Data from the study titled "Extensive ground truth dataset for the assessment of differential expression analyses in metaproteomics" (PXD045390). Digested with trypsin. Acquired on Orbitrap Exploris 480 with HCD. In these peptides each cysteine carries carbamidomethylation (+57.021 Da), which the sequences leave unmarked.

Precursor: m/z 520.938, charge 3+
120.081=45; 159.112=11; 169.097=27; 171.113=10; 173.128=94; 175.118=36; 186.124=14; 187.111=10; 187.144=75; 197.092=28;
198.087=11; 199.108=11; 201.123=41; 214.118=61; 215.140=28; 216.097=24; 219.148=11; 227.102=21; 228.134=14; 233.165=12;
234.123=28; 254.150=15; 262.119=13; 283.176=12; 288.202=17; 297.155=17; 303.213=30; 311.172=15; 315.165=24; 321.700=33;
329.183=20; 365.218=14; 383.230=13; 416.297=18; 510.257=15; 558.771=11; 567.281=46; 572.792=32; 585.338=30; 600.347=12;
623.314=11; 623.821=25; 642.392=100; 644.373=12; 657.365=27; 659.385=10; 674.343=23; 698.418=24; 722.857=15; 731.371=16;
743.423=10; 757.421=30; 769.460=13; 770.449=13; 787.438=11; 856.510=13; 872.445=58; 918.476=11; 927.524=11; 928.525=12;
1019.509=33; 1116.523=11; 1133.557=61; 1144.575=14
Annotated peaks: 175.12 (y1), 288.20 (y2), 416.30 (y3), 642.39 (y5), 321.70 (y5++), 757.42 (y6), 872.45 (y7), 1019.51 (y8), 510.26 (y8++), 1133.56 (y9), 567.28 (y9++), 623.82 (y10++), 674.34 (y11++), 731.37 (y12++), 214.12 (b2), 315.17 (b3), 1116.52 (y9-NH3), 558.77 (y9-NH3++), 722.86 (y12-NH3++), 197.09 (b2-NH3), 297.16 (b3-H2O), 186.12 (a2), 187.14 (internal TI-CO), 198.09 (internal NT-H2O), 199.11 (internal PE-CO), 215.14 (internal TI), 216.10 (internal NT), 227.10 (internal PE), 228.13 (internal IN), 234.12 (internal NF-CO), 262.12 (internal NF), 311.17 (internal NTI-H2O), 329.18 (internal NTI), 120.08 (F immonium)
Best candidate: VNTINFDDPEKIR - 0.99
Elemental formula: C68H109N19O23 | Theoretical neutral mass: 1559.7944 Da | Cleavages seen: 11 of 12 | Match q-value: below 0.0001 | Neutral mass: 1559.792 Da | Order not fixed by the main ion series: P9-E10
Probable co-eluting peptide: IGTALAEPLR, 2+, precursor 520.81. Ions: 171.11 (b2), 585.34 (y5), 698.42 (y6), 769.46 (y7), 927.52 (y9)